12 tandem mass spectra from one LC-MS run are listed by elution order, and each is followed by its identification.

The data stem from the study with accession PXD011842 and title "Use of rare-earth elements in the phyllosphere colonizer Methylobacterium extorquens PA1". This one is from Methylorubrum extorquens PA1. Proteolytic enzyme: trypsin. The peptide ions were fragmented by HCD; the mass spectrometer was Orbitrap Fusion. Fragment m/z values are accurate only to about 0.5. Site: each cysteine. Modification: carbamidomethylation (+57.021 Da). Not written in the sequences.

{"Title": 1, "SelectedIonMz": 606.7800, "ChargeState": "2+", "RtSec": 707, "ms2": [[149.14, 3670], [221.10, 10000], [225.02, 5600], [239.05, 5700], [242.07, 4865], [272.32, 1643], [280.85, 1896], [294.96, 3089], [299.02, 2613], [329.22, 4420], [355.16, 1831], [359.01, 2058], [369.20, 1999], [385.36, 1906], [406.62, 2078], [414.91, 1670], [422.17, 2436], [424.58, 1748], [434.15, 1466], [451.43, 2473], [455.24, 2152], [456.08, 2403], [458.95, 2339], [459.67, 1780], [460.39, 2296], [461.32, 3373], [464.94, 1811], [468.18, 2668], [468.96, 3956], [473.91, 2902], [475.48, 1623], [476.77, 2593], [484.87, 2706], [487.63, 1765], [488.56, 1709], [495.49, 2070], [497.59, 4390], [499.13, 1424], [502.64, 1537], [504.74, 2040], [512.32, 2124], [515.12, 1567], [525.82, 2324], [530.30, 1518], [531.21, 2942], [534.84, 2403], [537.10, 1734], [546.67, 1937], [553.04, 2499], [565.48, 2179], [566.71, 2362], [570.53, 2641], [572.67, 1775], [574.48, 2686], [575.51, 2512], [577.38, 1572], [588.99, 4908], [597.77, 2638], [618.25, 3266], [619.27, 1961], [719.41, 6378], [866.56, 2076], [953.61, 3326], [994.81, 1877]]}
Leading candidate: TSASM[+15.9949]TSASTPR
Reliability: 0.99
Modifications: oxidation on M5
Neutral mass: 1211.545 Da
Residues whose order the peaks leave open: T1-A3, S9-T10, P11-R12
Ion assignments:
242.07	b3-H2O
272.32	y2
329.22	b4-H2O
355.16	y3-H2O
460.39	y4
531.21	y5
597.77	precursor-H2O(2+)
618.25	y6
719.41	y7
866.56	y8
953.61	y9

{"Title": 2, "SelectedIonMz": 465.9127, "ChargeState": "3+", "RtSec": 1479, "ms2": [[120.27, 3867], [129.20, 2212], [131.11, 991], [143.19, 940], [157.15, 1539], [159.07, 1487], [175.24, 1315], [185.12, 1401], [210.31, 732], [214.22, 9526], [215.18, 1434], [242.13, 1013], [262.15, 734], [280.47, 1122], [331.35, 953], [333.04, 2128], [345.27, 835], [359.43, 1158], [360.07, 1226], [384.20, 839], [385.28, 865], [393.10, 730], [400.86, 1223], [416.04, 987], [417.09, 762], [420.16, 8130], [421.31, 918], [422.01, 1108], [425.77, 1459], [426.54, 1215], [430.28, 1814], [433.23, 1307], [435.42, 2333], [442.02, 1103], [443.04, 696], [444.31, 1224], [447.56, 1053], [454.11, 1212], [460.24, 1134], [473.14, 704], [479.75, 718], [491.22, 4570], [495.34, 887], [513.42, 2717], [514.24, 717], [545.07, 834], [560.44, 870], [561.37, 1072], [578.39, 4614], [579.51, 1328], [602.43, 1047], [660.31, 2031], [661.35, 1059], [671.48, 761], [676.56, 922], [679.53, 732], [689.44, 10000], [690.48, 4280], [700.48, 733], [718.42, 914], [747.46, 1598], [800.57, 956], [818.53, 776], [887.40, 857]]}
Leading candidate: KAIEAFGTSASASR
Reliability: 0.99
Modifications: none
From protein: 8-amino-7-oxononanoate synthase (rkpG, A0A1S1P5A9)
Species: Methylorubrum extorquens
Neutral mass: 1394.716 Da
Residues whose order the peaks leave open: K1-A5
Ion assignments:
120.27	F immonium
157.15	b3(2+) or y1-H2O
175.24	y1
262.15	y2
333.04	y3
359.43	b7(2+)
400.86	b8-H2O(2+)
420.16	y4
421.31	y4 13C
444.31	b9-H2O(2+)
460.24	precursor-H2O(3+)
473.14	y5-H2O
479.75	b10-H2O(2+)
491.22	y5
495.34	b5-H2O
513.42	b5
514.24	b5 13C
578.39	y6
579.51	y6 13C
602.43	b13-H2O(2+)
660.31	b6
661.35	b6 13C
679.53	y7
818.53	b8

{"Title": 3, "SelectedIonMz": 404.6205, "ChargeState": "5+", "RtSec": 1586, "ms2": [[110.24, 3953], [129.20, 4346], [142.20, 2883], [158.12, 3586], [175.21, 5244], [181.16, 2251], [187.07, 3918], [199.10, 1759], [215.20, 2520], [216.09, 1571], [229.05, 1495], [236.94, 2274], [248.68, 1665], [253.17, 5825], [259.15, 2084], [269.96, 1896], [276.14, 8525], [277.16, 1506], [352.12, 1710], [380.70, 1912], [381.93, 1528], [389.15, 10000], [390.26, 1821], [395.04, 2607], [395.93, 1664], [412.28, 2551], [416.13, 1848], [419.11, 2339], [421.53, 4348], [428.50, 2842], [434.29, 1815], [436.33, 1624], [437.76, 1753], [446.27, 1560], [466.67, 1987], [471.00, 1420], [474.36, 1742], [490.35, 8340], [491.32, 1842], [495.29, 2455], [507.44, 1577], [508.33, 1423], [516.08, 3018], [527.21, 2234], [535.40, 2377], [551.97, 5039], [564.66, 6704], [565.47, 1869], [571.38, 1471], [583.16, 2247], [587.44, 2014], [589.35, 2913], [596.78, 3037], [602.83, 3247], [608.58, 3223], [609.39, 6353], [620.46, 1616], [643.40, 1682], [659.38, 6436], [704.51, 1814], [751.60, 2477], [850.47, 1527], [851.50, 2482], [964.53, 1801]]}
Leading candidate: ITNAGLRESHVHDVTITR
Reliability: 0.99
Modifications: none
From protein: Inosine-5'-monophosphate dehydrogenase (guaB, A0A1S1P243)
Species: Methylorubrum extorquens
Neutral mass: 2018.066 Da
Residues whose order the peaks leave open: I1-T2, A4-E8, S9-V11, T15-I16
Ion assignments:
110.24	H immonium
175.21	y1
187.07	a2
215.20	b2
259.15	y2-NH3
276.14	y2
389.15	y3 or y10(3+)
421.53	y7(2+)
428.50	b8(2+)
490.35	y4
491.32	y4 13C
564.66	y15(3+)
571.38	y5-H2O
583.16	y10(2+)
589.35	y5
704.51	y6

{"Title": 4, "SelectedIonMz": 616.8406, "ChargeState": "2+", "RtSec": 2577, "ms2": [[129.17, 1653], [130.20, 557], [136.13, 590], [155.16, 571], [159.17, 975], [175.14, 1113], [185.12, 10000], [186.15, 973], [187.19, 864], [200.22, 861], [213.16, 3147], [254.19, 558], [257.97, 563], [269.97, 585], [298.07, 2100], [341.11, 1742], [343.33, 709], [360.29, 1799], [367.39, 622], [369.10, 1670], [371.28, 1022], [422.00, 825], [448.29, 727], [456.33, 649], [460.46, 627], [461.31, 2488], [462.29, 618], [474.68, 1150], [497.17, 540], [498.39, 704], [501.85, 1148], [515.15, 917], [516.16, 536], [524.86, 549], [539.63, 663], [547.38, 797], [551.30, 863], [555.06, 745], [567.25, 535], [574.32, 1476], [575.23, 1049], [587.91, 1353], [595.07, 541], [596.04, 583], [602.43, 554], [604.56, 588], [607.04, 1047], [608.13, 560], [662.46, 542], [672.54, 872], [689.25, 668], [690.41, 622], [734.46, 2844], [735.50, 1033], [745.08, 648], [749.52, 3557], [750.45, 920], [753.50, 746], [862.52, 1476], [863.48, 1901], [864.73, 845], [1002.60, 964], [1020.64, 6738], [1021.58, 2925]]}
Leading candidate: IVGTISDVTEAK
Reliability: 0.99
Modifications: none
Neutral mass: 1231.667 Da
Residues whose order the peaks leave open: I1-V2, G3-T4, T9-K12
Ion assignments:
129.17	y1-H2O
185.12	a2
200.22	y2-H2O
213.16	b2
343.33	a4
371.28	b4
448.29	y4
456.33	a5
547.38	y5
662.46	y6
749.52	y7
750.45	y7 13C
862.52	y8
1002.60	y10-H2O
1020.64	y10
1021.58	y10 13C

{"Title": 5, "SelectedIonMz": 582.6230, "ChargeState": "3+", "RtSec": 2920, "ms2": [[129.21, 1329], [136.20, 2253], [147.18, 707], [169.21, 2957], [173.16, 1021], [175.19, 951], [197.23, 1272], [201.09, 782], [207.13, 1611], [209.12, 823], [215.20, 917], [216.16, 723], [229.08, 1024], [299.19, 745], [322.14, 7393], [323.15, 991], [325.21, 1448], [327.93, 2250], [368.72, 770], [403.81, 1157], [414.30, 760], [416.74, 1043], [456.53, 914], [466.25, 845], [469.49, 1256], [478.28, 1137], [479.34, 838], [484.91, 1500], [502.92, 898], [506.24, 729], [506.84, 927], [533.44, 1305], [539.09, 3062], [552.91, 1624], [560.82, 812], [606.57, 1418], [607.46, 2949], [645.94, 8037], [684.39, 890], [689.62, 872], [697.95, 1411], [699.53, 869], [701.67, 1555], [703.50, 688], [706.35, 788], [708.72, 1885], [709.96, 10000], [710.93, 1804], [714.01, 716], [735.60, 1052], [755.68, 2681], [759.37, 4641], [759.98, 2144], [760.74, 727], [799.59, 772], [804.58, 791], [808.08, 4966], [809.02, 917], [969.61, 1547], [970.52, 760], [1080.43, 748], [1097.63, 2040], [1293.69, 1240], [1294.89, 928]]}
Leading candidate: MPVQWVNRPNSDFR
Reliability: 0.99
Modifications: none
From protein: Sulfate adenylyltransferase subunit 1 (cysN, A9W4X1)
Species: Methylorubrum extorquens
Neutral mass: 1744.847 Da
Residues whose order the peaks leave open: V6-D12
Ion assignments:
175.19	y1
201.09	a2
229.08	b2
322.14	y2
539.09	y13(3+)
552.91	y9(2+)
645.94	y10(2+)
709.96	y11(2+)
759.37	y12(2+)
808.08	y13(2+)

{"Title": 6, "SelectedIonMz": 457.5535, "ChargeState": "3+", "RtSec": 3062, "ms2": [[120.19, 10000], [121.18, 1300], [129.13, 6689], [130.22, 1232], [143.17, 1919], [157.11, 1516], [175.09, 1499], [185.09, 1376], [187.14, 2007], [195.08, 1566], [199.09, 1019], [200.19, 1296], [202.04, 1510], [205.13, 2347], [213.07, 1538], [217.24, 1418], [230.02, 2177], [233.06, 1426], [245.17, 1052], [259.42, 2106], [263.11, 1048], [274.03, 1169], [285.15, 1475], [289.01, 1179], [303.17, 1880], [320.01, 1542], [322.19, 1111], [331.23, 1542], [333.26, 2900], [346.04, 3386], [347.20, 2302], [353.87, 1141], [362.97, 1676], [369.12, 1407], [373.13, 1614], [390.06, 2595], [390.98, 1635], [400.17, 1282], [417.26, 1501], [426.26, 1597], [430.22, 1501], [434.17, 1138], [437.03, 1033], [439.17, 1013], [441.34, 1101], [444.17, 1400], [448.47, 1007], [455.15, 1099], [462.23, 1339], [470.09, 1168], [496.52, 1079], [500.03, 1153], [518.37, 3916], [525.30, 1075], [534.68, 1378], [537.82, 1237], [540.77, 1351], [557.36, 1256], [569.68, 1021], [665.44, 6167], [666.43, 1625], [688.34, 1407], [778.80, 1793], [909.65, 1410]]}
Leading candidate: DNTMMLFGDAKK
Reliability: 0.99
Modifications: none
From protein: NAD(P) transhydrogenase subunit beta (pntB, A0A1S1P869)
Species: Methylorubrum extorquens
Neutral mass: 1369.639 Da
Residues whose order the peaks leave open: D1-N2, G8-D9, A10-K12
Ion assignments:
120.19	F immonium
129.13	y1-H2O
213.07	b2-NH3
230.02	b2
303.17	a3
331.23	b3
333.26	y6(2+)
346.04	y3
353.87	b6(2+)
390.06	y7(2+)
444.17	b4-H2O or y4-NH3
462.23	b4
518.37	y5
665.44	y6
666.43	y6 13C
909.65	y8

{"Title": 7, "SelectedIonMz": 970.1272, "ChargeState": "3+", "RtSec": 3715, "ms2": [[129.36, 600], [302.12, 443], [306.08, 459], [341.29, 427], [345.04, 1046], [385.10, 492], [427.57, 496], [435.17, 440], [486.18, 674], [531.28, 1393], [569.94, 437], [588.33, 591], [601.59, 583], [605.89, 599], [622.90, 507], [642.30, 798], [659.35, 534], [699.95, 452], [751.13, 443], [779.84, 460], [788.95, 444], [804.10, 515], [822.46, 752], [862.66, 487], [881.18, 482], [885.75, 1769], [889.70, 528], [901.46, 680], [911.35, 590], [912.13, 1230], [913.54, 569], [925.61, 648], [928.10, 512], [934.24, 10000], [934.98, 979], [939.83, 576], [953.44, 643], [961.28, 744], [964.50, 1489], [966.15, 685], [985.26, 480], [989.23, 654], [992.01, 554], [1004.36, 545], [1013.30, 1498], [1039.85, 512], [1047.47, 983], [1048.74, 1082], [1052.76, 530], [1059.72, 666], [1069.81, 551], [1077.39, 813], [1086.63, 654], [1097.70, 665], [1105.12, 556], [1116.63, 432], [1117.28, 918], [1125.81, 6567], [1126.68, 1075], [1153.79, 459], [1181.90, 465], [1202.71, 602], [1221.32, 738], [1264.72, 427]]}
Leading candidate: ADDNDQPGAGTPPPATDIKPVSITDEMR
Reliability: 0.90
Modifications: none
From protein: DNA gyrase subunit A (gyrA, A0A1P8QMZ6)
Species: Methylorubrum extorquens
Neutral mass: 2907.360 Da
Residues whose order the peaks leave open: A1-D3, N4-D5, G10-T11, P13-I18, P20-D25, M27-R28
Ion assignments:
302.12	b3
306.08	y2
435.17	y3
531.28	b5
588.33	y10(2+)
642.30	b6-NH3
659.35	b6
885.75	y16(2+)
934.24	y17(2+)
964.50	precursor-H2O(3+)
1013.30	y19(2+)
1047.47	y9
1048.74	y20(2+)
1077.39	y21(2+)
1125.81	y22(2+)

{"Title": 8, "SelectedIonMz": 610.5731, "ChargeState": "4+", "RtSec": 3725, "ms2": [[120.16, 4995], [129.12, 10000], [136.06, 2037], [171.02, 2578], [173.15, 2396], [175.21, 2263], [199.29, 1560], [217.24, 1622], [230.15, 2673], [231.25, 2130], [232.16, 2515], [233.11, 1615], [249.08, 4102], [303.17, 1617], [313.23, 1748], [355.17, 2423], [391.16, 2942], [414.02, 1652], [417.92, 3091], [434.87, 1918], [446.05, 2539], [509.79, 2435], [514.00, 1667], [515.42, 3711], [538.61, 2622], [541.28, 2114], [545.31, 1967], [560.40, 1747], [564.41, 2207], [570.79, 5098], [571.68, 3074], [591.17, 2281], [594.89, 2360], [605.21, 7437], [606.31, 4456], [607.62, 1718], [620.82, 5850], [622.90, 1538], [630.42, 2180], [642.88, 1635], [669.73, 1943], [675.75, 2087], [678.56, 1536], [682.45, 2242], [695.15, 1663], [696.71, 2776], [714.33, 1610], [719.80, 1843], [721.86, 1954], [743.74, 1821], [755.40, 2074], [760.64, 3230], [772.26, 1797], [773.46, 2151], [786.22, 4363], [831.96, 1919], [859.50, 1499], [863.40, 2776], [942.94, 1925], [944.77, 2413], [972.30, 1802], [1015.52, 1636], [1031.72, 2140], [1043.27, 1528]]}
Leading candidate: KLLEAAAEAHEDLVDTKPFWR
Reliability: 0.90
Modifications: none
Neutral mass: 2438.263 Da
Residues whose order the peaks leave open: K1-L3, E4-A5, A6-E8, H10-L13, V14-D15, T16-K17, P18-W20
Ion assignments:
120.16	F immonium
175.21	y1
303.17	y4(2+)
355.17	b3
414.02	b8(2+)
417.92	y6(2+)
515.42	y12(3+)
605.21	y4
696.71	b13(2+)
772.26	y12(2+)
942.94	y16(2+)
1043.27	y18(2+)

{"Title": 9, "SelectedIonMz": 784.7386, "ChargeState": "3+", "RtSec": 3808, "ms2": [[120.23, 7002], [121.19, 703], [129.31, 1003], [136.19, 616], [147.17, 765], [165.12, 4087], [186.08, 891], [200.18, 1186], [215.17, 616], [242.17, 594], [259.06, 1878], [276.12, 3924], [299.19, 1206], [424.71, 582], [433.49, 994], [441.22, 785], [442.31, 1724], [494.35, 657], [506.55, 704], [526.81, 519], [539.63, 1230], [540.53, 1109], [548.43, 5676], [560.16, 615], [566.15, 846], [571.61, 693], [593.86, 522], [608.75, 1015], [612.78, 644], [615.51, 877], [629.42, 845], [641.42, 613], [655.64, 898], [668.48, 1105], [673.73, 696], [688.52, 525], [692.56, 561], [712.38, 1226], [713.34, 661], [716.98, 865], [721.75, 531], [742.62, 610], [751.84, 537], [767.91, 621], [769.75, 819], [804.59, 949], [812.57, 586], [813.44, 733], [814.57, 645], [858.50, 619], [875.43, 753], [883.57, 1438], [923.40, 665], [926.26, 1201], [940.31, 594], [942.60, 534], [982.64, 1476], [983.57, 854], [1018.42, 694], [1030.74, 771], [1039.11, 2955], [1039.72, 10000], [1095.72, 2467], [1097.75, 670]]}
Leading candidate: FQPEQSRVDAVPGQTATVFFK
Reliability: 0.99
Modifications: none
From protein: Cytochrome c oxidase assembly protein CtaG (ctaG, A0AAX3WCN7)
Species: Methylorubrum extorquens
Neutral mass: 2351.194 Da
Residues whose order the peaks leave open: F1-Q2, P3-E4, Q5-V11, P12-Q14, T17-V18
Ion assignments:
120.23	F immonium
147.17	y1
259.06	b2-NH3
276.12	b2
441.22	y3
548.43	y10(2+)
629.42	b11(2+)
641.42	y5
712.38	y6
713.34	y6 13C
813.44	y7
926.26	y17(2+)
1039.11	y19(2+)
1095.72	y10

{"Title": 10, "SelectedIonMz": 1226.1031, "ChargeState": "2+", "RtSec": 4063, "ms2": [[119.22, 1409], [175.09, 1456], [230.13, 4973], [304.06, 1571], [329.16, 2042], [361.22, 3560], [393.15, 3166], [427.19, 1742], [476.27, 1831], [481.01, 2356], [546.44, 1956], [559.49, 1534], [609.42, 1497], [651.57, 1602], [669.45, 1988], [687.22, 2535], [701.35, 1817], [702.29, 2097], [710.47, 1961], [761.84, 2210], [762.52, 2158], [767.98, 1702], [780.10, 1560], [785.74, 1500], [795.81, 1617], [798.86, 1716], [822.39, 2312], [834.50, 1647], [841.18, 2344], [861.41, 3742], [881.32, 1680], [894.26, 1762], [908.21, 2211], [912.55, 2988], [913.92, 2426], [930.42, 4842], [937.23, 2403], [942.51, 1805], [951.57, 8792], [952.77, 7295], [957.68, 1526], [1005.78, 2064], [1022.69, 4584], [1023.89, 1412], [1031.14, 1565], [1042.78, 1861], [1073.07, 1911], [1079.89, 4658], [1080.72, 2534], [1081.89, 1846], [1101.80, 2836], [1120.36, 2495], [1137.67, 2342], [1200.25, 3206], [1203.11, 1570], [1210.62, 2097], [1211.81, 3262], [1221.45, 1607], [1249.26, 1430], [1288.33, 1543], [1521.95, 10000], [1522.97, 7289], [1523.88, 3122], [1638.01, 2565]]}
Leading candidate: TQYSFSTDPTLMGAPSGHLVSVR
Reliability: 0.99
Modifications: none
From protein: Formate--tetrahydrofolate ligase (fhs, A9VZT0)
Species: Methylorubrum extorquens
Neutral mass: 2450.192 Da
Residues whose order the peaks leave open: T1-Q2, S4-D8, P9-L11, M12-G13, P15-G17, H18-V20, S21-V22
Ion assignments:
175.09	y1
230.13	b2
361.22	y3
393.15	b3
609.42	b5-H2O
710.47	y6
930.42	b8
951.57	y9
1022.69	y10
1210.62	y12
1521.95	y15
1522.97	y15 13C

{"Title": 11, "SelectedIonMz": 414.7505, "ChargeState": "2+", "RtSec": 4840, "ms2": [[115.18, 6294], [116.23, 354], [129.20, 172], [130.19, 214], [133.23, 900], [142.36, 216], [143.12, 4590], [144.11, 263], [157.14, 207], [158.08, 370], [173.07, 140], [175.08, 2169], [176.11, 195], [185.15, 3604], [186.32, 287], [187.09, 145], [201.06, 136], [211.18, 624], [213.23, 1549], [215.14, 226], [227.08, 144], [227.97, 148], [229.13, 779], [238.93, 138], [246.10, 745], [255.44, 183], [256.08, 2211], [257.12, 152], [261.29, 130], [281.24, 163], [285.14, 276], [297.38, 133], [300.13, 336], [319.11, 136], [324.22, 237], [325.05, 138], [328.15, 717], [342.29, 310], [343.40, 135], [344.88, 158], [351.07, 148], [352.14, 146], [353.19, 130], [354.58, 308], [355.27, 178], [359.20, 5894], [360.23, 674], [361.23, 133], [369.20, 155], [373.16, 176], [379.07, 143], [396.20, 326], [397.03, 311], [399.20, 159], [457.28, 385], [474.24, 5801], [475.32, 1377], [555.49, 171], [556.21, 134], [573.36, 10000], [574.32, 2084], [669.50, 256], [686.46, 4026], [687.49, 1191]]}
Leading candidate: ALAVDIAR
Reliability: 0.99
Modifications: none
Neutral mass: 827.486 Da
Residues whose order the peaks leave open: A1-L2
Ion assignments:
158.08	y1-NH3
175.08	y1
185.15	b2
229.13	y2-NH3
246.10	y2
256.08	b3
359.20	y3
360.23	y3 13C
457.28	y4-NH3
474.24	y4
475.32	y4 13C
573.36	y5
574.32	y5 13C

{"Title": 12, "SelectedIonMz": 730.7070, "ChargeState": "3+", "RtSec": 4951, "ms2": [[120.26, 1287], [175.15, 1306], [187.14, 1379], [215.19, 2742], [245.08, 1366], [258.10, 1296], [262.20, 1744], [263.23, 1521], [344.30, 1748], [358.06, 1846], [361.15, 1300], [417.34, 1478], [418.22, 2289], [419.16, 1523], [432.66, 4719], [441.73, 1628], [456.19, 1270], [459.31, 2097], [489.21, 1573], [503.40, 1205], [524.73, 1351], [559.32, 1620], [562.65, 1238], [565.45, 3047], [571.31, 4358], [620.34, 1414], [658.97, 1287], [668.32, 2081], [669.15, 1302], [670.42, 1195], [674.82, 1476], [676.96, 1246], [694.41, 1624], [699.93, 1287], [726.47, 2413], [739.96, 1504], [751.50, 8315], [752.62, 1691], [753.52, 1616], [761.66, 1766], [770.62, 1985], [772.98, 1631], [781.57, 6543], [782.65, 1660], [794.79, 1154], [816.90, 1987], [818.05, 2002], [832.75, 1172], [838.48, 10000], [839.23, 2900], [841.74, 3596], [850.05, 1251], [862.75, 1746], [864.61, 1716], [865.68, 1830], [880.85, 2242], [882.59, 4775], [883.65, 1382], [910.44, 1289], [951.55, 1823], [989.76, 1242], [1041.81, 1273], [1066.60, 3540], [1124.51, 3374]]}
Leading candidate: RLADDPITLEDLSGEFGVSR
Reliability: 0.99
Modifications: none
From protein: RNA polymerase sigma factor RpoH (rpoH, A0A1S1NZY0)
Species: Methylorubrum extorquens
Neutral mass: 2189.099 Da
Residues whose order the peaks leave open: R1-D4, L9-E10
Ion assignments:
120.26	F immonium
175.15	y1
262.20	y2
344.30	y3-NH3
361.15	y3
418.22	y4
441.73	b8(2+)
456.19	b4
565.45	y5
571.31	b5
620.34	b11(2+)
668.32	b6
676.96	b12(2+)
694.41	y6
739.96	b14-H2O(2+)
751.50	y7
752.62	y7 13C
781.57	b7
782.65	b7 13C
838.48	y8
864.61	b8-H2O
882.59	b8
883.65	b8 13C
951.55	y9
1066.60	y10
1124.51	b10